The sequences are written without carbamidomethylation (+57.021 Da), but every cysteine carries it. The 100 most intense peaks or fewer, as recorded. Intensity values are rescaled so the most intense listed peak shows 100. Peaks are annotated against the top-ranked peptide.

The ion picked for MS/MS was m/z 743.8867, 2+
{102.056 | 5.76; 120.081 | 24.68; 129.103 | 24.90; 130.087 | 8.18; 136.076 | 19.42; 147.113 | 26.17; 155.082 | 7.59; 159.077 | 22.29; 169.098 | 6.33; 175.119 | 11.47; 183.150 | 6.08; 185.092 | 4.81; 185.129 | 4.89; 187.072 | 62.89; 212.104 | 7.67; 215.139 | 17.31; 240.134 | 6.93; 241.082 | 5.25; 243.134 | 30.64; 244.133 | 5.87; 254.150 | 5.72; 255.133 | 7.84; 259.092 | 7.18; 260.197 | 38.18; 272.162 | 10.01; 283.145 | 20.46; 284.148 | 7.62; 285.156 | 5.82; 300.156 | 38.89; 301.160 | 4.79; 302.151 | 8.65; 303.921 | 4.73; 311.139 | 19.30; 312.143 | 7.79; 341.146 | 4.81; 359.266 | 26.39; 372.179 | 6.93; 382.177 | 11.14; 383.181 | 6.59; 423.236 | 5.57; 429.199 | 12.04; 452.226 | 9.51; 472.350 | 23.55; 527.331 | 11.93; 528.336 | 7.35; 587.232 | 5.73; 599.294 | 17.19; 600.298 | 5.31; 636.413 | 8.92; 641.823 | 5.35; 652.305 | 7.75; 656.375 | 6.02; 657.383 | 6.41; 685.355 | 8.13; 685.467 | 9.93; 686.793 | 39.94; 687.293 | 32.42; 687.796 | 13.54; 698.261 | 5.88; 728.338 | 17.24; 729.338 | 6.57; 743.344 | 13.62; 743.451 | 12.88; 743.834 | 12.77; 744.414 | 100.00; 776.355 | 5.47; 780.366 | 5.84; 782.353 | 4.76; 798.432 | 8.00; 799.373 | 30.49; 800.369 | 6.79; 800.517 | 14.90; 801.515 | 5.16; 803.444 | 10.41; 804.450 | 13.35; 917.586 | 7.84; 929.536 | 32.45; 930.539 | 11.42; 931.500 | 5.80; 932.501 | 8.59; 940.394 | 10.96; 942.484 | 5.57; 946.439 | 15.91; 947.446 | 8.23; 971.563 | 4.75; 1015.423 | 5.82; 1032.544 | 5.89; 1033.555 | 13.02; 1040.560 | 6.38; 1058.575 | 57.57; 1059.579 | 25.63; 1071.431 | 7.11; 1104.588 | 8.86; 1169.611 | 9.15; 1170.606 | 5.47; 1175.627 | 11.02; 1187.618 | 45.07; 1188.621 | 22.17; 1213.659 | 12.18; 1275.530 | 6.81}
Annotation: 147.113 = y1; 260.197 = y2; 359.266 = y3; 472.350 = y4; 685.467 = y6; 929.536 = y8; 1058.575 = y9; 1187.618 = y10; 187.072 = b2; 300.156 = b3; 429.199 = b4; 1015.423 = b9; 129.103 = y1-H2O; 130.087 = y1-NH3; 1040.560 = y9-H2O; 1169.611 = y10-H2O; 159.077 = a2; 272.162 = a3; 372.179 = internal LEE; 102.056 = immonium E; 301.160 = b3 13C; 930.539 = y8 13C; 1059.579 = y9 13C; 1170.606 = y10-H2O 13C; 1188.621 = y10 13C
Match: DALEEEDNVLVLK
Reliability: 99%
Modifications: none
Chemical formula: C64H107N15O25
Theoretical neutral mass: 1485.7563 Da
Protein: Protein disulfide-isomerase (P4hb, P09103)
Location: 20-32
Observed mass: 1485.759 Da
Peptide ends: one end was not made by the enzyme

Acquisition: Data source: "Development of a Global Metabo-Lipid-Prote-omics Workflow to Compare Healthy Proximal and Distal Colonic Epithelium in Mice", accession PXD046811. Species: Mus musculus. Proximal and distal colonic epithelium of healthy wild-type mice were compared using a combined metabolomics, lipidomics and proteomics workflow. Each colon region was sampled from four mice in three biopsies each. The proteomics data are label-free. Conditions of this sample: genotype: wild type; health: healthy. Digestion: trypsin. Mass spectrometer Q Exactive HF-X, fragmentation HCD.